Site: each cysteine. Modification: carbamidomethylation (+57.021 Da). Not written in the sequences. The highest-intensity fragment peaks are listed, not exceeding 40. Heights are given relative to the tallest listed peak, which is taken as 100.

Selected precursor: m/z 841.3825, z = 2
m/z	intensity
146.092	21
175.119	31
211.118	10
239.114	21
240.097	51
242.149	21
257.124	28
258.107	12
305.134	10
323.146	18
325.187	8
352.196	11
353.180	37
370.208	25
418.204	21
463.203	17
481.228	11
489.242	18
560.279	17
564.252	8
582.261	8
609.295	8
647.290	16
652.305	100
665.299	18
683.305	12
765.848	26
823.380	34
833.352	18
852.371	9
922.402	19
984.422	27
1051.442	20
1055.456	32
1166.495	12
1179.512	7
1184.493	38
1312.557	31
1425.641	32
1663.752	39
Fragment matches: 175.119 (y1 +R), 418.204 (y3 +NE), 489.242 (y4 +A), 652.305 (y5 +Y), 984.422 (y7 +NW[Dioxidation]), 1055.456 (y8 +A), 1184.493 (y9 +E), 1312.557 (y10 +Q), 1425.641 (y11 +L), 257.124 (b2 +QQ), 370.208 (b3 +L), 852.371 (y6-H2O), 1166.495 (y9-H2O), 239.114 (b2-H2O), 240.097 (b2-NH3), 352.196 (b3-H2O), 353.180 (b3-NH3), 609.295 (b5-H2O), 242.149 (internal-QL), 258.107 (internal-QE)
Peptide call: QQLQEANW[Dioxidation]YANER
Confidence: 0.90
Mass error: +0.7 ppm; Matched intensity: 63%; Bond coverage: 9 of 12; Protein's organism: Caenorhabditis elegans; Order not fixed by the main ion series: N7-W8, N11-E12

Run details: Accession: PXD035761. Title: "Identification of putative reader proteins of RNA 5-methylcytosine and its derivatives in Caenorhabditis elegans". The sample was sourced from Caenorhabditis elegans. Recorded for this sample: material: whole worm lysate, RNA bait pulldown; time: gravid adult; medium: NGM plates with E. coli HB101. Enzymatic digestion was performed using trypsin. Measured on Q Exactive. Note that fragments of known charge are reported as if singly charged.